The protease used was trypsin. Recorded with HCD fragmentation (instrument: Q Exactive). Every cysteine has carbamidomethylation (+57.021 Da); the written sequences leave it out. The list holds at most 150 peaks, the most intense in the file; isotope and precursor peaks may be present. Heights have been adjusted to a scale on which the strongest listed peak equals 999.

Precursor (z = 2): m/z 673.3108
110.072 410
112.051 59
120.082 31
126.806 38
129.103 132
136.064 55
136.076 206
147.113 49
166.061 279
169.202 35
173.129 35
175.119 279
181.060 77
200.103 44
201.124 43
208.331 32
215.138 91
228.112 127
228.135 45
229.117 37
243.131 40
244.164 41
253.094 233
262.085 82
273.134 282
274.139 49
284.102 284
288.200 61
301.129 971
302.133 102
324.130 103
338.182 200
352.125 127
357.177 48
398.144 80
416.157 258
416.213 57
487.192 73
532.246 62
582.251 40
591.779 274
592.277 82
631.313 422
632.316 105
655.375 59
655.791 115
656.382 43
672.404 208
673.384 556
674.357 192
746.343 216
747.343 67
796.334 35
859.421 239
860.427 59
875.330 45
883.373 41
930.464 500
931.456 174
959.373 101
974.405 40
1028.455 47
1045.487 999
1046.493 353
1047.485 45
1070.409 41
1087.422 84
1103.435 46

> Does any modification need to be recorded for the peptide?
Modifications to report: none.

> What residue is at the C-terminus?
Arginine (R).

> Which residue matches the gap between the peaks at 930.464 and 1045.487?
The gap is 115.023, which matches aspartate (D), residue mass 115.027.

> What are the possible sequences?
YHDALDVNNER [0.99]

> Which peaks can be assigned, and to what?
y9 1045.49, b2 301.13, y8 930.46, y5 631.31, H immonium 110.07, y9 iso1 1046.49, a2 273.13, y1 175.12, y10++ 591.78, b3 416.16, y7 859.42, HD internal 253.09, y6 746.34, Y immonium 136.08, y5 iso1 632.32, HDA internal 324.13, b2 iso1 302.13, y10++ iso1 592.28, b3-H2O 398.14, b4 487.19, y6 iso1 747.34, y4 532.25, y7 iso1 860.43, a2 iso1 274.14, y9-NH3 1028.46, LD-CO internal 201.12, LD internal 229.12

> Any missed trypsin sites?
Missed cleavages: none.

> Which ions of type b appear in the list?
b2, b3 and b4.